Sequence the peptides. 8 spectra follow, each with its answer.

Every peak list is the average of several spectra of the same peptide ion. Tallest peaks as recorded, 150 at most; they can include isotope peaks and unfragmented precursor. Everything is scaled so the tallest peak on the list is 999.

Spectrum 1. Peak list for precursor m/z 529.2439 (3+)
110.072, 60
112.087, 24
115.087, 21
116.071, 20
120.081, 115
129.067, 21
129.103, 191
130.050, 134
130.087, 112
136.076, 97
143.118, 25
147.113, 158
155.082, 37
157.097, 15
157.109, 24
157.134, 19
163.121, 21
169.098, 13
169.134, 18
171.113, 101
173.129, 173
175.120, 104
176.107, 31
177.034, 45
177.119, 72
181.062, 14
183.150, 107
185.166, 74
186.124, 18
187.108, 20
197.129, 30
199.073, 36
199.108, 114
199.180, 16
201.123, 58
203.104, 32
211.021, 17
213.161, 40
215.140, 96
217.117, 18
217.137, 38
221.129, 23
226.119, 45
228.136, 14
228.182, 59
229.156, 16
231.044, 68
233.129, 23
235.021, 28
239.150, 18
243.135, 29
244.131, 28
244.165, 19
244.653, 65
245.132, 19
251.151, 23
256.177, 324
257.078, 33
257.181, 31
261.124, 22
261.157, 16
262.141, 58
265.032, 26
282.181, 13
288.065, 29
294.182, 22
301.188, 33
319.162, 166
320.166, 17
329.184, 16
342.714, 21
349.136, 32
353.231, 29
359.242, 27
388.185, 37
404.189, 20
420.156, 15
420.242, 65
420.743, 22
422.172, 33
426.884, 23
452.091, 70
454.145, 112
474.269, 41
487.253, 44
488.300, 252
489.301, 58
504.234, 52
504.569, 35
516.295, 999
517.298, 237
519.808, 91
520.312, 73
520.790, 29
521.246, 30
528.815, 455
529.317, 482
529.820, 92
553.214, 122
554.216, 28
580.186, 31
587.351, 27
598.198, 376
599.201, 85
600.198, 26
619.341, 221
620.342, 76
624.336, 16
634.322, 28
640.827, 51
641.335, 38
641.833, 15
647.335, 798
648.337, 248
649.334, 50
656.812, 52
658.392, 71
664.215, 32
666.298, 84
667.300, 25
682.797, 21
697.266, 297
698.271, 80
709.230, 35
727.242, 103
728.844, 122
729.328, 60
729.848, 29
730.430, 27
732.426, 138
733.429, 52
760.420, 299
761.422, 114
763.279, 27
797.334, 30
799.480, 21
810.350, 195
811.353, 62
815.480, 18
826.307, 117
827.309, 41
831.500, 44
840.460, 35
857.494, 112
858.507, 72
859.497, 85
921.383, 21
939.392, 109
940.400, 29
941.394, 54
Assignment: RVPYMLVC[Glutathione]GDK (secure, 99%)
Annotated peaks: 516.295 (b4) | 647.335 (b5) | 256.177 (b2) | 760.420 (b6) | 488.300 (a4) | 648.337 (b5 isotope) | 517.298 (b4 isotope) | 619.341 (a5) | 129.103 (y1-18) | 319.162 (y3) | 147.113 (y1) | 732.426 (a6) | 826.307 (y5) | 120.081 (b2-17^2+) | 761.422 (b6 isotope) | 130.087 (y1-17) | 939.392 (y6) | 727.242 (y4) | 136.076 (immonium Y) | 859.497 (b7) | 620.342 (a5 isotope) | 185.166 (int LV-28) | 177.119 (b3^2+) | 228.182 (a2) | 262.141 (y2) | 489.301 (a4 isotope) | 733.429 (a6 isotope) | 649.334 (b5 2nd isotope) | 831.500 (a7) | 827.309 (y5 isotope) | 213.161 (int LV) | 217.137 (int ML-28) | 709.230 (y4-18) | 257.181 (b2 isotope) | 197.129 (int VP) | 940.400 (y6 isotope) | 353.231 (b3) | 244.131 (y2-18) | 112.087 (immonium R-17) | 233.129 (int PY-28) | 261.124 (int PY) | 921.383 (y6-18) | 245.132 (int ML) | 239.150 (b2-17) | 169.134 (int VP-28) | 320.166 (y3 isotope)

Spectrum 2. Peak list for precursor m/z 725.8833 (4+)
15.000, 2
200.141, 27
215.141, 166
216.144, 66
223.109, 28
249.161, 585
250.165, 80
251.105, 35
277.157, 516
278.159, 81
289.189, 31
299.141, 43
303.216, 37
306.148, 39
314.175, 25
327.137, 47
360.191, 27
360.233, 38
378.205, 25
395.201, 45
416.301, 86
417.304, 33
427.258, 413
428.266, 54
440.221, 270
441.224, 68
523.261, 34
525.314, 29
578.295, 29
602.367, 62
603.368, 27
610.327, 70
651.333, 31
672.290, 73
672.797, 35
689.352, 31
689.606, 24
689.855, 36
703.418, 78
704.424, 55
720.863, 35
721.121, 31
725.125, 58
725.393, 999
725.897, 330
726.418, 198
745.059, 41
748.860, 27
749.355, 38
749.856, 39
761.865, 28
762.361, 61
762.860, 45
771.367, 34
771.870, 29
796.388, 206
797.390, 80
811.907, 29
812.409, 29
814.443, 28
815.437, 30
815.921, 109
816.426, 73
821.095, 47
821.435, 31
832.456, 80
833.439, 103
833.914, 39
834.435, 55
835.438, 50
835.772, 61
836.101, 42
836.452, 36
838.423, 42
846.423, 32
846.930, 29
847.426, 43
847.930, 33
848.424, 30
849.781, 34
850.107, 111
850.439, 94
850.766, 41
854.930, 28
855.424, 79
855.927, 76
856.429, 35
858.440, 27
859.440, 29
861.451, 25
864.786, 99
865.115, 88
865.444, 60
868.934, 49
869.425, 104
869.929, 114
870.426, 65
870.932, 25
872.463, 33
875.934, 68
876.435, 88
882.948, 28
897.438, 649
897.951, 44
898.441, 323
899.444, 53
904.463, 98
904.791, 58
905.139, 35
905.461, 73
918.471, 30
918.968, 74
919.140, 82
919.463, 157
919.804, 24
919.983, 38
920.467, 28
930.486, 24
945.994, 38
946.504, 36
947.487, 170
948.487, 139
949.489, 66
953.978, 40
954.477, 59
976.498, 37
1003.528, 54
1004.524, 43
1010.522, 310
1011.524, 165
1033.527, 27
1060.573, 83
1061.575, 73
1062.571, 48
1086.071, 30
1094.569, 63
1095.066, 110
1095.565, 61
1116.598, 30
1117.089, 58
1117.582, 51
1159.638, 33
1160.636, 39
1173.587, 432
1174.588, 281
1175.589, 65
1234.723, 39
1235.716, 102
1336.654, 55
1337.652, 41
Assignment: AAYSSGKPAIGVGAGNT[Carbamyl]PVVIDETADIKR (probable, 90%)
Annotated peaks: 725.897 (parent^4+) | 947.487 (y8) | 948.487 (y8 isotope) | 416.301 (y3) | 1060.573 (y9) | 832.456 (y7) | 703.418 (y6) | 1061.575 (y9 isotope) | 949.489 (y8 2nd isotope) | 602.367 (y5) | 704.424 (y6 isotope) | 1003.528 (b11) | 1062.571 (y9 2nd isotope) | 1004.524 (b11 isotope) | 306.148 (b3) | 303.216 (y2) | 417.304 (y3 isotope) | 815.437 (y7-17) | 814.443 (y7-18) | 200.141 (y3-17^2+) | 603.368 (y5 isotope)

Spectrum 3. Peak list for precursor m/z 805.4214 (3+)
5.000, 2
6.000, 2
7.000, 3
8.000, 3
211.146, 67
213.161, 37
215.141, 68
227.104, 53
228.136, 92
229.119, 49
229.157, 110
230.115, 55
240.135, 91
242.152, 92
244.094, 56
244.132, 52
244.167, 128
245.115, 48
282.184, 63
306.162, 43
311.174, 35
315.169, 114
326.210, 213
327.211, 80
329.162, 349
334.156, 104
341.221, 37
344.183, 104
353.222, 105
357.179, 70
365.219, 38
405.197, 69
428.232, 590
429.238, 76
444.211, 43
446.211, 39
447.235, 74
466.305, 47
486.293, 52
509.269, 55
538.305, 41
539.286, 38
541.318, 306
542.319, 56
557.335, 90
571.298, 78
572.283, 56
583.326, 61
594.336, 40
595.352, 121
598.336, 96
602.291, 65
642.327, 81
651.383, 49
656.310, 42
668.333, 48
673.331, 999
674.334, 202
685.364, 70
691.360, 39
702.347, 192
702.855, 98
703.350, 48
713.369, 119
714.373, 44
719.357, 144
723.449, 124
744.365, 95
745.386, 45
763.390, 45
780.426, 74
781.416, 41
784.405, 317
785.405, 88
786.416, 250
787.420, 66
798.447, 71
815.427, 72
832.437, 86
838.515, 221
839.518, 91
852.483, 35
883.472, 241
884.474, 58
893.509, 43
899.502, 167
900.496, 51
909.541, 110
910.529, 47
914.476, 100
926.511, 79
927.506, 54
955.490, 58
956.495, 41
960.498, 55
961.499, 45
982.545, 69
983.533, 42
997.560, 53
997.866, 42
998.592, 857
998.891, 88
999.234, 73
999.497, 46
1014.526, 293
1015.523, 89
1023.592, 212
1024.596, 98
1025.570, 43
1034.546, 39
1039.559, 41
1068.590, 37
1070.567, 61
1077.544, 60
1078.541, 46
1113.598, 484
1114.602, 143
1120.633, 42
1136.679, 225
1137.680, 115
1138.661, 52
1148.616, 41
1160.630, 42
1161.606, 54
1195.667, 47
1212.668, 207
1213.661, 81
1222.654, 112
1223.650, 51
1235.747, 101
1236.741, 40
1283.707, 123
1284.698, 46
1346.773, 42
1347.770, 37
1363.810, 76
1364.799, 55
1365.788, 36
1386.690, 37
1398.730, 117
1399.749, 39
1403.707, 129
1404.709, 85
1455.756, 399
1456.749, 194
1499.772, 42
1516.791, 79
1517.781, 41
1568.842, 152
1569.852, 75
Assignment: M[Oxidation]SARVWVLGDAVVDLLPESQGR (probable, 90%) or MSARVW[Oxidation]VLGDAVVDLLPESQGR (outside chance, 5%)
The site of the modification is ambiguous.
Annotated peaks, taking the likeliest candidate: 673.331 (y6) | 1113.598 (y10) | 1455.756 (y14) | 1014.526 (y9) | 786.416 (y7) | 1212.668 (y11) | 674.334 (y6 isotope) | 1456.749 (y14 isotope) | 899.502 (y8) | 1568.842 (y15) | 1114.602 (y10 isotope) | 1283.707 (y12) | 1398.730 (y13) | 1015.523 (y9 isotope) | 1213.661 (y11 isotope) | 327.211 (int ARV) | 1569.852 (y15 isotope) | 447.235 (y4) | 357.179 (int LGDA) | 787.420 (y7 isotope) | 244.094 (int GDA) | 900.496 (y8 isotope) | 1284.698 (y12 isotope) | 656.310 (y6-17) | 1399.749 (y13 isotope) | 691.360 (y13-17^2+)

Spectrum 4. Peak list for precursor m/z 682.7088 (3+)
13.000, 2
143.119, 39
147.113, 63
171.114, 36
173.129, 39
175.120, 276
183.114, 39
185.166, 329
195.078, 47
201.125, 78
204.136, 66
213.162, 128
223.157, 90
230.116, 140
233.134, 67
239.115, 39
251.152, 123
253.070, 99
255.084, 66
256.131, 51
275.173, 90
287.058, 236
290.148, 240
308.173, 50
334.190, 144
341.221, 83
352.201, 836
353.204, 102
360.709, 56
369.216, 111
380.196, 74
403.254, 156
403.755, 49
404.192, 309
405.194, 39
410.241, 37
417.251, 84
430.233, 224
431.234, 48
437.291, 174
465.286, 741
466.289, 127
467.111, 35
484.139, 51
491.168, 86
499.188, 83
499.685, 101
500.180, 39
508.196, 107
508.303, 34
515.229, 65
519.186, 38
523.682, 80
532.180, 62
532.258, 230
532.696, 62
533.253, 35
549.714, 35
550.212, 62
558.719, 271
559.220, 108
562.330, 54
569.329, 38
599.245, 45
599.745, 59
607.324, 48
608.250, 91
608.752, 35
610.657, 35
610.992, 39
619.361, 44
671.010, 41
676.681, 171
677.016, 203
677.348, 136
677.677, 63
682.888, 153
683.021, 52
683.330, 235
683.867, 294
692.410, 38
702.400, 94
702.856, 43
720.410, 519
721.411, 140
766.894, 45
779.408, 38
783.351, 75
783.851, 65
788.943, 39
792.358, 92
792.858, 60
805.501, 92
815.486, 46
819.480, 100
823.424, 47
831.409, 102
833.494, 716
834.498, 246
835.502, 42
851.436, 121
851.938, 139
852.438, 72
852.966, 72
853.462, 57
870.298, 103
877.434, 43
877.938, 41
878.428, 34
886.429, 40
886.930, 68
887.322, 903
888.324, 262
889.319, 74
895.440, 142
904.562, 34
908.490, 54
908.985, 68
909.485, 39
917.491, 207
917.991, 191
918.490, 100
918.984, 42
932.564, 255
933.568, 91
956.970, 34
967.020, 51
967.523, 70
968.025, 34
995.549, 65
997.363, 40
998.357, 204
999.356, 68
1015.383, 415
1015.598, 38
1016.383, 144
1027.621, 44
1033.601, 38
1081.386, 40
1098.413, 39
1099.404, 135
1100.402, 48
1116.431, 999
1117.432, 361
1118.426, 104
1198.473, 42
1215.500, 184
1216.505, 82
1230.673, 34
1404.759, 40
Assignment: IVEENTYGIVKEKIPEGK (probable, 90%)
Annotated peaks: 185.166 (a2) | 430.233 (y4) | 917.491 (y16^2+) | 917.991 (y16^2+ isotope) | 213.162 (b2) | 918.490 (y16^2+ 2nd isotope) | 852.966 (y15^2+) | 967.523 (y17^2+ isotope) | 908.985 (y16-17^2+) | 204.136 (y2) | 147.113 (y1) | 853.462 (y15^2+ isotope) | 908.490 (y16-18^2+) | 967.020 (y17^2+) | 431.234 (y4 isotope) | 1027.621 (y9) | 918.984 (y16^2+ 3rd isotope) | 909.485 (y16-17^2+ isotope) | 968.025 (y17^2+ 2nd isotope)

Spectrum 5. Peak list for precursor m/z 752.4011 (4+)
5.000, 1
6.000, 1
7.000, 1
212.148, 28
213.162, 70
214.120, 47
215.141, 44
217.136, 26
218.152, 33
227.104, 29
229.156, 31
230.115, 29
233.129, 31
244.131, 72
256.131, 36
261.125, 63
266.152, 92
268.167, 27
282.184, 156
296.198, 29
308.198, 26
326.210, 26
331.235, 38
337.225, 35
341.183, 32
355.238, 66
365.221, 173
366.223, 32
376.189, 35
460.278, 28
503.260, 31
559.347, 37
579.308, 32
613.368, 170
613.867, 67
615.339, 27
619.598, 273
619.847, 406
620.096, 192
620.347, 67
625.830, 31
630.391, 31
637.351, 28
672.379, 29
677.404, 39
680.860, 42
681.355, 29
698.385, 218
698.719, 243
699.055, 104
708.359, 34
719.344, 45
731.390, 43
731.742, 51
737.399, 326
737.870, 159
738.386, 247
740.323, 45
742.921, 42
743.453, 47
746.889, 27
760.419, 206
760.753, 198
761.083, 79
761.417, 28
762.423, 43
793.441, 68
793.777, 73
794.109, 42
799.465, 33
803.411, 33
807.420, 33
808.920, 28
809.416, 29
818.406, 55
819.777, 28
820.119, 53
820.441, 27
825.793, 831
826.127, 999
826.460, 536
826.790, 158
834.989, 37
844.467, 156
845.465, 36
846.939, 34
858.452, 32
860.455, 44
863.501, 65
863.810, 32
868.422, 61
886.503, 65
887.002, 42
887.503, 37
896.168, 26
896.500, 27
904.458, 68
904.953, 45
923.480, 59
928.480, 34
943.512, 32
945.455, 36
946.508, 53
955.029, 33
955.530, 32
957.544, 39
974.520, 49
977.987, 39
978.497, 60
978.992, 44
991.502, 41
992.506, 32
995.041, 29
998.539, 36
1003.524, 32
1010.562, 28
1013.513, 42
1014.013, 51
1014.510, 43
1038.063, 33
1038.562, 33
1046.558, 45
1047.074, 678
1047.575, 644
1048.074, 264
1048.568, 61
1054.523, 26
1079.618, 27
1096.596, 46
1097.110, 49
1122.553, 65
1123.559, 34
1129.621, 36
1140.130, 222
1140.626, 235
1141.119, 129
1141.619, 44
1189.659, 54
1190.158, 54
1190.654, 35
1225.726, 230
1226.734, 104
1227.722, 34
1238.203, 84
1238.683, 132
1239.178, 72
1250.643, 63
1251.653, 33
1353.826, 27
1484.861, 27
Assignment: ALPLPVSVPS[Sulfo]HC[Carbamidomethyl]ALMKPAADKLAVELAK (probable, 90%)
Annotated peaks: 1225.726 (y12) | 613.368 (y12^2+) | 282.184 (b3) | 1226.734 (y12 isotope) | 613.867 (y12^2+ isotope) | 818.406 (b15-18^2+) | 974.520 (y18-18^2+) | 743.453 (y7) | 742.921 (y14^2+) | 677.404 (y13^2+) | 331.235 (y3) | 559.347 (y5) | 834.989 (y16^2+) | 1227.722 (y12 2nd isotope) | 799.465 (y15^2+) | 218.152 (y2) | 630.391 (y6) | 460.278 (y4) | 1353.826 (y13) | 1484.861 (y14)

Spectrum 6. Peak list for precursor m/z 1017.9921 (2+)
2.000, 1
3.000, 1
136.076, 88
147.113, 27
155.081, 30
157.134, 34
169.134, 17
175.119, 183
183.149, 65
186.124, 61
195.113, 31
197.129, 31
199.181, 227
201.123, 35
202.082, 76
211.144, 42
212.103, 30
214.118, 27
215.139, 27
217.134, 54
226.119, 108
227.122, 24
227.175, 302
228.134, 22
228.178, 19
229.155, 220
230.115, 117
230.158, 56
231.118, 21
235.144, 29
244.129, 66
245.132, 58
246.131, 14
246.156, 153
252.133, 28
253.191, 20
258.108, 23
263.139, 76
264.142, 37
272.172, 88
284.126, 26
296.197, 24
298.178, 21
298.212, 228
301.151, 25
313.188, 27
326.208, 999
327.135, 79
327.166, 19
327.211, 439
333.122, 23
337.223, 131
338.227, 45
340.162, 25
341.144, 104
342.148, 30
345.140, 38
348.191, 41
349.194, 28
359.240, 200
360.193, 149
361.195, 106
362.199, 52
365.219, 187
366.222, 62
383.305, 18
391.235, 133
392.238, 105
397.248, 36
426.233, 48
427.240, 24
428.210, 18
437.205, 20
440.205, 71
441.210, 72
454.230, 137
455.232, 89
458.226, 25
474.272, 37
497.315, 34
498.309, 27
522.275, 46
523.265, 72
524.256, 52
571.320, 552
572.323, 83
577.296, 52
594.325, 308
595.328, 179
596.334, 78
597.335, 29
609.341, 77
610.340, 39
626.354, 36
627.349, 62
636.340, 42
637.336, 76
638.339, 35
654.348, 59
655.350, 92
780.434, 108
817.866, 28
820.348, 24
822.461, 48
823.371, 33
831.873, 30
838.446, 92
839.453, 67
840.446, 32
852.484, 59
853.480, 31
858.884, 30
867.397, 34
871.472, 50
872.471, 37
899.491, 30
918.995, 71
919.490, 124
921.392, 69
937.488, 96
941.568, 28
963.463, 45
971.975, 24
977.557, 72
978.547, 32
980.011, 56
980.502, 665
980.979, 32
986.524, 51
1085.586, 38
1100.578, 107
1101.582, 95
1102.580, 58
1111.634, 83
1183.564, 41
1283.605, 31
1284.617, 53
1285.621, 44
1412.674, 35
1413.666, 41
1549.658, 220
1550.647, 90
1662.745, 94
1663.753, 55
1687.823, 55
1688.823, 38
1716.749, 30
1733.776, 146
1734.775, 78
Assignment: ILALCQM[Oxidation]SNVTGGC[Carbamidomethyl]PDLAR (probable, 90%)
Annotated peaks: 571.320 (y5) | 227.175 (b2) | 298.212 (b3) | 199.181 (a2) | 359.240 (y3) | 175.119 (y1) | 246.156 (y2) | 572.323 (y5 isotope) | 474.272 (y4) | 301.151 (int SNV) | 228.178 (b2 isotope)

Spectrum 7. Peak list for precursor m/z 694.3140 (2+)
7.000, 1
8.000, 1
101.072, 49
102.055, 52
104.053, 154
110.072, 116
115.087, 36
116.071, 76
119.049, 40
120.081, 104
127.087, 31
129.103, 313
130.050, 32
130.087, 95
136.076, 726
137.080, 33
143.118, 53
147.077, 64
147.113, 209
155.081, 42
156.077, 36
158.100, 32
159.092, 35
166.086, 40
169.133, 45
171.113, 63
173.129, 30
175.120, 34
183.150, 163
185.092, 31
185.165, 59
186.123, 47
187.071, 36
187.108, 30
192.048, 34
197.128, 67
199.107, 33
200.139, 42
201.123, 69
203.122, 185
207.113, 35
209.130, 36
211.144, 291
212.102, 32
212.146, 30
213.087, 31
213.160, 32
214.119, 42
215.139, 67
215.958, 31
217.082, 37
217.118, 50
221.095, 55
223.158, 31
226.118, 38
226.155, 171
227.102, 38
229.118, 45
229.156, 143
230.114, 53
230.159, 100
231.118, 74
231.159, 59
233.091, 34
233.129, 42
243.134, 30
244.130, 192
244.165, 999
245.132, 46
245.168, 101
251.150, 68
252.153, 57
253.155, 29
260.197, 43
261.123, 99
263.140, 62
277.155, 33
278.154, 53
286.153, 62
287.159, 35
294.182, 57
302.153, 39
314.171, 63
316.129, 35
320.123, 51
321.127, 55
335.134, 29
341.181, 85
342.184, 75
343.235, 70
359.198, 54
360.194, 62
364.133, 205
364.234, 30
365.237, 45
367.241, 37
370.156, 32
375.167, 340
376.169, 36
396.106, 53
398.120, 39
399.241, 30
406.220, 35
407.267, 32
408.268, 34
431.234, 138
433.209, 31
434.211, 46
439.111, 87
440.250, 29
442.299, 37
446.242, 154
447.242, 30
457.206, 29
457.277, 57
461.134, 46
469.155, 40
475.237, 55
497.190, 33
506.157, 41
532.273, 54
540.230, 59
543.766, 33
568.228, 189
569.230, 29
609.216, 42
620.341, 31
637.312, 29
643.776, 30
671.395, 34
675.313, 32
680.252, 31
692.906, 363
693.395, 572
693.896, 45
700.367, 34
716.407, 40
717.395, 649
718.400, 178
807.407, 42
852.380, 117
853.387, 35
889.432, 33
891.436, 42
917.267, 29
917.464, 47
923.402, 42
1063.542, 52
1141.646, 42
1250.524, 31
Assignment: YCMVACPYNVPK (secure, 99%)
Annotated peaks: 244.165 (y2) | 136.076 (immonium Y) | 717.395 (y6) | 375.167 (int PYN) | 129.103 (y1-18) | 147.113 (y1) | 364.133 (int CPY) | 568.228 (b5) | 718.400 (y6 isotope) | 226.155 (y2-18) | 104.053 (immonium M) | 245.168 (y2 isotope) | 130.087 (y1-17) | 343.235 (y3) | 540.230 (a5) | 457.277 (y4) | 359.198 (y6^2+) | 891.436 (y8) | 302.153 (int MVA) | 398.120 (b3) | 376.169 (int PYN isotope) | 700.367 (y6-17) | 497.190 (b4) | 137.080 (immonium Y isotope) | 620.341 (y5) | 569.230 (b5 isotope) | 440.250 (y4-17)

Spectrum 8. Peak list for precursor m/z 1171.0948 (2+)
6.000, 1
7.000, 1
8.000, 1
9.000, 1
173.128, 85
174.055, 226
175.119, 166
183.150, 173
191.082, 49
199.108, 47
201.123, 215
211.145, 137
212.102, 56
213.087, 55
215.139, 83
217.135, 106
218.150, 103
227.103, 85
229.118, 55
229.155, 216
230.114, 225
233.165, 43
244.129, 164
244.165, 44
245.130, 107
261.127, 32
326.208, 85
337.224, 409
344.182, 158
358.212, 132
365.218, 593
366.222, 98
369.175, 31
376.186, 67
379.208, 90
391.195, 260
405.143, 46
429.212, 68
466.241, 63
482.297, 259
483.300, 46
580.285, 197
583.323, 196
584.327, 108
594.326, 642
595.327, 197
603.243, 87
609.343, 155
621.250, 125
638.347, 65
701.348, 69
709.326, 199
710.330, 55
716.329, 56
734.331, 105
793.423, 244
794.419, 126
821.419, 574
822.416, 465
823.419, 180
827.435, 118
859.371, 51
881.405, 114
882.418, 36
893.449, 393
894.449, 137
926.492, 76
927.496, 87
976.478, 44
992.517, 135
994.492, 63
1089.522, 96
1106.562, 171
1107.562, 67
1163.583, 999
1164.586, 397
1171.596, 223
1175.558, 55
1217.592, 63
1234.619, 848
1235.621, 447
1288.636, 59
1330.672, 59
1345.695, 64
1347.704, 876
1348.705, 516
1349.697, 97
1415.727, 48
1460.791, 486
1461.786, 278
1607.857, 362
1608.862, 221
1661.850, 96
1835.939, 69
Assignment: ISW[Trioxidation]ADLFILAGNVALENSGFR (secure, 99%)
Annotated peaks: 1163.583 (y11) | 1347.704 (y13) | 1234.619 (y12) | 1348.705 (y13 isotope) | 1460.791 (y14) | 1235.621 (y12 isotope) | 1164.586 (y11 isotope) | 893.449 (y8) | 1607.857 (y15) | 1461.786 (y14 isotope) | 1608.862 (y15 isotope) | 201.123 (b2) | 709.326 (y6) | 580.285 (y5) | 1106.562 (y10) | 175.119 (y1) | 894.449 (y8 isotope) | 992.517 (y9) | 621.250 (b5) | 881.405 (b7) | 734.331 (b6) | 1349.697 (y13 2nd isotope) | 379.208 (y3) | 603.243 (b5-18) | 173.128 (a2) | 1107.562 (y10 isotope) | 376.186 (int DLF) | 994.492 (b8) | 466.241 (y4) | 1330.672 (y13-17) | 716.329 (b6-18) | 229.118 (int DL) | 710.330 (y6 isotope) | 976.478 (b8-18) | 882.418 (b7 isotope)

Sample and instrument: Biological source: Escherichia coli. Precursors were fragmented using HCD.